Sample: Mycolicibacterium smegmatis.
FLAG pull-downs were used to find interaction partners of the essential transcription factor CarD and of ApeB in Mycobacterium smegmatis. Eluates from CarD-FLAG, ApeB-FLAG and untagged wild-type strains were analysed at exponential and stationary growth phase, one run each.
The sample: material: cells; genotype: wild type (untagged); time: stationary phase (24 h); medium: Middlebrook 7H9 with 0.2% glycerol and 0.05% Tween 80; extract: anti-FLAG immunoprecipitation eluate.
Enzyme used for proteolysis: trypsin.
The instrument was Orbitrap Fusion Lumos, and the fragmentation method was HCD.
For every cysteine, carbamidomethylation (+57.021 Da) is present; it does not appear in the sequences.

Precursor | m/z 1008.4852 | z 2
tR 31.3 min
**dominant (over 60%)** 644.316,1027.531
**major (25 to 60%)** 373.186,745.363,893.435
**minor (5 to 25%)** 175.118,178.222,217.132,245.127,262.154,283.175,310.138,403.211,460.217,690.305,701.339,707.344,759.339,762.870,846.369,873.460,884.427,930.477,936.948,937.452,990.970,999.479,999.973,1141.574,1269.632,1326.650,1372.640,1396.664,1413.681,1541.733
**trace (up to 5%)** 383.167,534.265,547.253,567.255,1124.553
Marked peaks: 175.12 -> y1, 217.13 -> int. PF-CO, 245.13 -> int. PF, 283.18 -> int. PGK, 310.14 -> b3-H2O, 373.19 -> int. PFQ, 403.21 -> y3, 460.22 -> int. SPFQ, 644.32 -> y6, 690.31 -> b6, 707.34 -> y14^2, 745.36 -> y7, 873.46 -> y8, 884.43 -> y17-H2O^2, 893.44 -> y17^2, 930.48 -> y9, 936.95 -> y18^2, 937.45 -> y18^2 iso1, 999.48 -> precursor-H2O^2, 999.97 -> precursor-NH3^2, 1027.53 -> y10, 1124.55 -> y11-NH3, 1141.57 -> y11, 1269.63 -> y12, 1326.65 -> y13, 1372.64 -> b13, 1396.66 -> y14-NH3, 1413.68 -> y14, 1541.73 -> y15
Peptide candidates: {"[+42.0106]-TSPFQSGQNPGKTPGSPMR": "99%"}
Modifications: acetylation on the N-terminus; Intensity explained: 88%; Bonds covered: 14 of 18; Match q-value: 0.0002; Source protein: Transmembrane protein (MSMEI_4935, I7GEP4); Location: 2-20; Organism: Mycolicibacterium smegmatis